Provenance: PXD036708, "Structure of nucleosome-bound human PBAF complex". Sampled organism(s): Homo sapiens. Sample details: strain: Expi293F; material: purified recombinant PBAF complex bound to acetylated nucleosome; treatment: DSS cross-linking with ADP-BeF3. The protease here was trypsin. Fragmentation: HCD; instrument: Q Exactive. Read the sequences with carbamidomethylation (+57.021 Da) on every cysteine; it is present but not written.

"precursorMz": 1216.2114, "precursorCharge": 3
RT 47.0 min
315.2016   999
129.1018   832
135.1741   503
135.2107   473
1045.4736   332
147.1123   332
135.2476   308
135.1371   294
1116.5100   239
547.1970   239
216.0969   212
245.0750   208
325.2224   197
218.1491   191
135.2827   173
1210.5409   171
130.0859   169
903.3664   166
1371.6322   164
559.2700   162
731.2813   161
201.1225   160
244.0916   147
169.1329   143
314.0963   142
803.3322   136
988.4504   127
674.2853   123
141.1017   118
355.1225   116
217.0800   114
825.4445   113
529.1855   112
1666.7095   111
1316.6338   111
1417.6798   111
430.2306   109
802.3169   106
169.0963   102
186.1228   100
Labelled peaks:
129.1018: y(1)-H2O
130.0859: y(1)-NH3
141.1017: int. PA-CO
147.1123: y(1)
169.0963: int. PA
186.1228: int. KG
201.1225: y(2)-NH3
216.0969: int. NT
217.0800: int. SE
218.1491: y(2)
244.0916: int. EN
245.0750: int. DE
314.0963: b(3)-H2O
315.2016: y(3)
325.2224: int. PVK
430.2306: y(4)
529.1855: b(5)-H2O
547.1970: b(5)
559.2700: y(5)
803.3322: y(7)
988.4504: y(9)
1045.4736: y(10)
1116.5100: y(11)
1210.5409: parent-NH3^3
1316.6338: y(13)
1371.6322: b(14)
1417.6798: y(14)
1666.7095: b(32)^2
Rank 1: DSENTPVKGGTVADLDEQDEETVTAGGKEDEDPAK (90%)
Calculated mass: 3645.6289 Da | Mass error: -4.5 ppm | Backbone bonds with an ion: 13 of 34 | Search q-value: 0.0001 | Protein match: SWI/SNF complex subunit SMARCC1 (SMARCC1, Q92922) | Protein's organism: Homo sapiens | Order not shown by the fragments: D1-T5, P6-D14, L15-E21, V23-T24, G27-K28, E29-D30